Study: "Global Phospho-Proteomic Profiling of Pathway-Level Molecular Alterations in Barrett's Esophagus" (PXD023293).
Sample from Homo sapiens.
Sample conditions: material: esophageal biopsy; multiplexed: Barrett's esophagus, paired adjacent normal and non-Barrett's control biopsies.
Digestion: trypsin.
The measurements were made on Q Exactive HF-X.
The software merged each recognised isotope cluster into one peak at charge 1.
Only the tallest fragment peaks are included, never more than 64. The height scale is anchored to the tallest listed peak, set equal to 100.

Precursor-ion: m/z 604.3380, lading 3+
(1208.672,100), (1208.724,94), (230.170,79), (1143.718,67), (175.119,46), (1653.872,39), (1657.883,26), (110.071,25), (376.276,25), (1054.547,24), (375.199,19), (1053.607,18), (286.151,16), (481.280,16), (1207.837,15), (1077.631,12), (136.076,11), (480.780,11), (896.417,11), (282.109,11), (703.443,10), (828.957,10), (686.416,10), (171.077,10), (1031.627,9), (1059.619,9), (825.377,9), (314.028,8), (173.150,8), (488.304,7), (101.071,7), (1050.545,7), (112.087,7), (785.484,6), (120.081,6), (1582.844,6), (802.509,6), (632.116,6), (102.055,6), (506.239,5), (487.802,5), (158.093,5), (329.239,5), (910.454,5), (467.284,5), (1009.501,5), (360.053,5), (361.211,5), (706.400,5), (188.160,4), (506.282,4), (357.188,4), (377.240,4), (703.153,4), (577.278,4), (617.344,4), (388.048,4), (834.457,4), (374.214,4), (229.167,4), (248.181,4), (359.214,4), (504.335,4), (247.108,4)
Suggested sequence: [TMT6plex]-GFSC[Carbamidomethyl]GSAIVGGGK[TMT6plex]R 0.90
Modified residues: a TMT 6/10/11-plex tag on the N-terminus, carbamidomethylation on C4 and a TMT 6/10/11-plex tag on K13; Chemical formula: C72[13C]8H133N21[15N]2O22S; Calculated monoisotopic mass: 1809.9925 Da; Precursor mass error: -0.2 ppm; Share of listed intensity explained: 22%; Cleavages seen: 5 of 13; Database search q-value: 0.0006; Protein's organism: Homo sapiens; Neutral mass: 1809.992 Da; Order taken from the database: G1-S6, G10-K13
Ions assigned:
mz,ion
112.09,imm R-NH3
120.08,imm F
158.09,y1-NH3
175.12,y1
230.17,intact tag
686.42,y5-NH3
703.44,y5
785.48,y6-NH3
802.51,y6
825.38,b6
896.42,b7
1009.50,b8